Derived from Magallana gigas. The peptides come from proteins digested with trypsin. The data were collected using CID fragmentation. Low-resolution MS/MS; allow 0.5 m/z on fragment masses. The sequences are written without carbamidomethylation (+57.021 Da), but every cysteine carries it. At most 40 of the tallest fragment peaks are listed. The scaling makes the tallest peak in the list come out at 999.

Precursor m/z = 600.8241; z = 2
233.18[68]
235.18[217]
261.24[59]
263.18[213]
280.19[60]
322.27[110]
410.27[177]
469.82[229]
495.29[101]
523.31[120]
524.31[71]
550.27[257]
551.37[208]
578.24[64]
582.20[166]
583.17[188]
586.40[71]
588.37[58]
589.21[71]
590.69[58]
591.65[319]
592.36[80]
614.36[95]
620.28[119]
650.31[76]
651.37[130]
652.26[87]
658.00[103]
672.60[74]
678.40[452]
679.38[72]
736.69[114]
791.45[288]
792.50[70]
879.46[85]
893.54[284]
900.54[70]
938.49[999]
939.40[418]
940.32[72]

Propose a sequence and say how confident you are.
VYFIQDIFR
Confidence: 0.99
Also possible: none close

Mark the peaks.
938.49,y7
678.40,y5
939.40,y7 13C
591.65,prec-H2O++
791.45,y6
550.27,y4
469.82,y7++
235.18,a2
263.18,b2
410.27,b3
651.37,b5
523.31,b4
322.27,y2
495.29,a4
879.46,b7
679.38,y5 13C
792.50,y6 13C

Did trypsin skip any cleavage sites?
Count: 0.

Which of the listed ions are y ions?
y2, y4, y5, y6 and y7.